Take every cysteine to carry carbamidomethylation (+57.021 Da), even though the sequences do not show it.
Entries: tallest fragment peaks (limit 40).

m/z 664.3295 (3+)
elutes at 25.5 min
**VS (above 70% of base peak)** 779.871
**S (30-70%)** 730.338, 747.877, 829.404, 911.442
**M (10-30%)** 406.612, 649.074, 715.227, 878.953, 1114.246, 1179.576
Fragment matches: y14²⁺ = 779.87, y15²⁺ = 829.40, y13²⁺ = 730.34
Ranking:
* GIYVVTADHGNAEDM(ox)VKR, probability 60%
Measured neutral mass: 1989.967 Da

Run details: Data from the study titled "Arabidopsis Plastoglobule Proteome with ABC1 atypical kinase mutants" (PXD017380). Origin (species): Arabidopsis thaliana. Sample details: strain: Col-0; time: 2.5 weeks growth; medium: soil, 16 hour photoperiod. Digestion protease: trypsin. Mass spectrometer used: Q Exactive.